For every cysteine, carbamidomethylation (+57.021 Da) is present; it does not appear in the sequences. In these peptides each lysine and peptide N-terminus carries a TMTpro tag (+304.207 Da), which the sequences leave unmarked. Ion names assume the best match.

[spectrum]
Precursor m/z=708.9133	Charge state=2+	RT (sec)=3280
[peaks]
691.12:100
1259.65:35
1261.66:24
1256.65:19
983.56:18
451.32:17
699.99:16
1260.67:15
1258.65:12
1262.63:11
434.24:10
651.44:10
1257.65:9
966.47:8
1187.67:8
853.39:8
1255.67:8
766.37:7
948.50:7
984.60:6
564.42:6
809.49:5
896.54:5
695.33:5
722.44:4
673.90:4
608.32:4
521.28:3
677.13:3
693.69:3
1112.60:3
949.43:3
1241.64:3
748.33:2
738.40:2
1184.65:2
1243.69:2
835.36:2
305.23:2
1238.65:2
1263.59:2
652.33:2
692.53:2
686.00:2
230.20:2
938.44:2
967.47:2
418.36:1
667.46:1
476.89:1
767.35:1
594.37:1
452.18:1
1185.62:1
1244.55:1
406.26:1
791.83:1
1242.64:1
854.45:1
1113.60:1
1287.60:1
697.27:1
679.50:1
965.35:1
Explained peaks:
y1+: 451.32
y2+: 564.42
y3+: 651.44
y4+: 722.44
y5+: 809.49
y6+: 896.54
y7+: 983.56
b1+: 434.24
b2+: 521.28
b3+: 608.32
b4+: 695.33
b5+: 766.37
b6+: 853.39
b7+: 966.47
b5-H2O+: 748.33
b6-H2O+: 835.36
b7-H2O+: 948.50
a5+: 738.40
precursor-H2O++: 699.99
y1+ isotope: 452.18
y3+ isotope: 652.33
b5+ isotope: 767.35
b6+ isotope: 854.45
b7-H2O+ isotope: 949.43
b7+ isotope: 967.47
y7+ isotope: 984.60
Matches:
- ESSSASLK, 0.99
Modifications: only the fixed ones
Molecular formula: C48[13C]14H107N11[15N]4O21
Share of listed intensity explained: 35%
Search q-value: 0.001
Observed mass: 1415.812 Da
Residues whose order the peaks leave open: none

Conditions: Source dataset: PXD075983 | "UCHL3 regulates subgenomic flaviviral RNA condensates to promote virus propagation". Organism of origin: Homo sapiens. The study asks which host proteins associate with Zika virus subgenomic flaviviral RNA (sfRNA) during infection. HEK293 cells expressing a BoxB-tagged sfRNA or a control RNA motif together with the BASU biotin ligase were infected with Zika virus or mock-infected, and biotinylated proteins were captured on streptavidin and quantified by isobaric-labelled LC-MS/MS. Sample details: strain: HEK293; material: streptavidin pulldown of cell lysate; extract: biotinylated proteins (BASU proximity labelling, streptavidin enrichment); mixed conditions: ZIKV sfRNA-BoxB or control RNA motif, Zika virus or mock infection. The protein sample was treated with trypsin for digestion. Note that the data were acquired on Q Exactive HF with CID fragmentation. Expect fragment mass errors of up to 0.5 m/z.